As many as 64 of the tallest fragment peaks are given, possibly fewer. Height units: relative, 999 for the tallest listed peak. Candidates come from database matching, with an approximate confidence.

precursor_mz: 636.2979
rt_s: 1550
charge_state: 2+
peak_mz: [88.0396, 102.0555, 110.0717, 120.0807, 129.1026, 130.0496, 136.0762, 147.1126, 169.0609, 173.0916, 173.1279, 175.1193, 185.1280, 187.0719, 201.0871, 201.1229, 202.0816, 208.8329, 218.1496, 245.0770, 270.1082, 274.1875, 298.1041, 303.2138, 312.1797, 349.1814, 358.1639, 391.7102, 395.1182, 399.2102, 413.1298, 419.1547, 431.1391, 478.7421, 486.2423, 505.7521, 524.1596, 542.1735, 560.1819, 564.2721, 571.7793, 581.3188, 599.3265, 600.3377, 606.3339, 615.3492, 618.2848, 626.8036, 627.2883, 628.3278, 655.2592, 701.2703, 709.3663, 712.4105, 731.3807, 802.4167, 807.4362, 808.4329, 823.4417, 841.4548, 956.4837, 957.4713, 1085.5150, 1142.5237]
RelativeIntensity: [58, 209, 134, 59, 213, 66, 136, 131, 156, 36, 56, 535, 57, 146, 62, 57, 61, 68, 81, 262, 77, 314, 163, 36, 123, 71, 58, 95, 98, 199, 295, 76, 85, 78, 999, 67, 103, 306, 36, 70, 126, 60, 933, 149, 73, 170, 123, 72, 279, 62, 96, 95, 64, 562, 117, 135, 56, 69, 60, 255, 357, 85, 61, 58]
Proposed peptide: EGEDELLSSHR - 99%
PTMs: none | Monoisotopic mass: 1270.5790 Da | Bonds covered: 10 of 10 | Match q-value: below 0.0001 | From protein: Chaperone protein HtpG (htpG, A0AAX2RU51) | Location: 181-191 | Residues whose order the peaks leave open: none
What each peak is: 486.2423 (y4), 599.3265 (y5), 712.4105 (y6), 175.1193 (y1), 956.4837 (y8), 542.1735 (b5-H2O), 413.1298 (b4-H2O), 627.2883 (parent-H2O^2+), 245.0770 (int. ED), 841.4548 (y7), 102.0555 (a1), 399.2102 (y3), 298.1041 (b3-H2O), 169.0609 (b2-H2O), 187.0719 (b2), 110.0717 (Imm-H), 571.7793 (y10^2+), 312.1797 (y2), 655.2592 (b6-H2O), 431.1391 (b4), 478.7421 (y8^2+), 1085.5150 (y9), 823.4417 (y7-H2O), 581.3188 (y5-H2O), 88.0396 (Imm-D), 1142.5237 (y10), 358.1639 (int. DEL), 201.1229 (int. LS), 173.1279 (int. LS-CO), 560.1819 (b5)

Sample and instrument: The specimen is from Burkholderia sp. H5.7(2011). Conditions of this sample: strain: SRS-46; genome: SAMN08567954; material: cells; treatment: untreated (no uranium); dose: 0 µM uranium; time: 1 day; medium: 4 M medium with 0.04% yeast extract. Enzyme used for proteolysis: trypsin. The instrument in this experiment was Q Exactive.